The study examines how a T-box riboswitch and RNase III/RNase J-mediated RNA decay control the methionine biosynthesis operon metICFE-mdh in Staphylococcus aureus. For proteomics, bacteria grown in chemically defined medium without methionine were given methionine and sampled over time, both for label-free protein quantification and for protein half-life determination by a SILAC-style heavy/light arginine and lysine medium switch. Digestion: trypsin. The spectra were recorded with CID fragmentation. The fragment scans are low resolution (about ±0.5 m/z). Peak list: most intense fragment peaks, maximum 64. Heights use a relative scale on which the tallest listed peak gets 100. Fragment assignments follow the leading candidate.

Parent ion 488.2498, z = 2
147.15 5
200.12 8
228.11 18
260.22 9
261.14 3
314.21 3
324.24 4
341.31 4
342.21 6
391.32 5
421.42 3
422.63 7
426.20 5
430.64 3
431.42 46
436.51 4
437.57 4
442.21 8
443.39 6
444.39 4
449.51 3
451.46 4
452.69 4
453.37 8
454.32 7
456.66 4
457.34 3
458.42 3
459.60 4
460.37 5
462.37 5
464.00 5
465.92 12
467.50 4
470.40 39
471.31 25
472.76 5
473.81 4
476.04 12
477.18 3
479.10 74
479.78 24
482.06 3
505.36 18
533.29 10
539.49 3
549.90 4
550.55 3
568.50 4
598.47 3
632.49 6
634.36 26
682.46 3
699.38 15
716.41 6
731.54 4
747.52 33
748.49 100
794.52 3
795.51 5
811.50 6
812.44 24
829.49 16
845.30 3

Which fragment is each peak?
147.15 -> y1 +K | 260.22 -> y2 +I | 391.32 -> y3 +M | 505.36 -> y4 +N | 634.36 -> y5 +E | 748.49 -> y6 +N | 431.42 -> y7^2 +I | 228.11 -> b3 +GGI | 342.21 -> b4 +N | 471.31 -> b5 +E | 716.41 -> b7 +NM | 829.49 -> b8 +I | 324.24 -> b4-18 | 453.37 -> b5-18 | 699.38 -> b7-17 | 811.50 -> b8-18 | 812.44 -> b8-17 | 200.12 -> a3 | 314.21 -> a4 | 479.10 -> parent-18^2

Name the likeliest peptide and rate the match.
GGINENMIK
Match confidence: 99%

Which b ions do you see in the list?
b3, b4, b5, b7 and b8.

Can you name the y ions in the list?
y1, y2, y3, y4, y5, y6 and y7.